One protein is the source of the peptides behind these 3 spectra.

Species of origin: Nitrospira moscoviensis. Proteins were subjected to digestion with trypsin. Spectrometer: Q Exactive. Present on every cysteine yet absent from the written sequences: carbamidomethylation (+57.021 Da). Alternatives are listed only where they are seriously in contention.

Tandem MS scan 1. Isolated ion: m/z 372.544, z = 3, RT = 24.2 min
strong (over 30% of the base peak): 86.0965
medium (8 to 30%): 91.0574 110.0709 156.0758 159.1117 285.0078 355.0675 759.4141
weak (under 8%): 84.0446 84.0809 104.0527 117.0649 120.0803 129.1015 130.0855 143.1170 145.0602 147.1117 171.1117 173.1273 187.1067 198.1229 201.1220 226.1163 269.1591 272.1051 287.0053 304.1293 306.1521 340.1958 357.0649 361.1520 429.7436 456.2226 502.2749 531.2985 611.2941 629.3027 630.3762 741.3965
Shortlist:
1. IGSVEVRPMK (prob. 0.99)
Marked peaks: 84.0446 (imm E-H2O), 84.0809 (imm K-NH3), 86.0965 (imm L/I), 104.0527 (imm M), 117.0649 (internal GS-CO), 129.1015 (y1-H2O), 130.0855 (y1-NH3), 143.1170 (a2), 145.0602 (internal GS), 147.1117 (y1), 159.1117 (internal SV-CO), 171.1117 (b2), 187.1067 (internal SV), 429.7436 (y7^2), 531.2985 (y4), 630.3762 (y5), 741.3965 (y6-H2O), 759.4141 (y6)

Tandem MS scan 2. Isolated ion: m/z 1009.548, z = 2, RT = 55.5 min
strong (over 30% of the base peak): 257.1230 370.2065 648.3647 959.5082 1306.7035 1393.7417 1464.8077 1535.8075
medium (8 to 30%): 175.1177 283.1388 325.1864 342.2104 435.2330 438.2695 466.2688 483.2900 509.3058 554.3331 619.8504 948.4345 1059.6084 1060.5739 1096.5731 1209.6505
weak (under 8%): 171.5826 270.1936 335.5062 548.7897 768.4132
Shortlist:
1. AGQLLAASPLHPVDTATTVR (prob. 0.99)
Marked peaks: 175.1177 (y1), 257.1230 (b3), 342.2104 (a4), 370.2065 (b4), 435.2330 (internal SPLH), 466.2688 (b5-NH3), 483.2900 (b5), 548.7897 (y10^2), 554.3331 (b6), 619.8504 (b13-NH3^2), 648.3647 (y6), 768.4132 (y15^2), 959.5082 (y9), 1096.5731 (y10), 1209.6505 (y11), 1306.7035 (y12), 1393.7417 (y13), 1535.8075 (y15)

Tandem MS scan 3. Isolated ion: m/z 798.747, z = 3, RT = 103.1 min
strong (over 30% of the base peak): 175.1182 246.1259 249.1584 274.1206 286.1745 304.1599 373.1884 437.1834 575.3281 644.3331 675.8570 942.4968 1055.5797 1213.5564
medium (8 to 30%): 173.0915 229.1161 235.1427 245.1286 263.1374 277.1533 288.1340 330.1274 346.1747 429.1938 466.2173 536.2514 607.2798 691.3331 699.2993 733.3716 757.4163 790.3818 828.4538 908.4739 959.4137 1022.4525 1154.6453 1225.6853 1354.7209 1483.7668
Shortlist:
1. YLCLVYVEEAVLNAIPKDER (prob. 0.99)
Marked peaks: 175.1182 (y1), 229.1161 (internal VE), 235.1427 (internal VY-CO), 246.1259 (internal LC-CO), 249.1584 (a2), 263.1374 (internal VY), 274.1206 (internal LC), 277.1533 (b2), 304.1599 (y2), 330.1274 (internal EEA), 373.1884 (internal CLV), 429.1938 (internal VEEA), 437.1834 (b3), 536.2514 (internal CLVY), 644.3331 (y5), 757.4163 (y6), 828.4538 (y7), 942.4968 (y8), 1055.5797 (y9), 1154.6453 (y10), 1225.6853 (y11), 1354.7209 (y12), 1483.7668 (y13)

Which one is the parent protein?
YCII-related domain-containing protein (NITMOv2_0457, A0A0K2G7F8).

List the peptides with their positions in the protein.
YLCLVYVEEAVLNAIPKDER (3-22), AGQLLAASPLHPVDTATTVR (39-58), IGSVEVRPMK (104-113).

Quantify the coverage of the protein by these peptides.
50 of 119 residues; coverage 42%.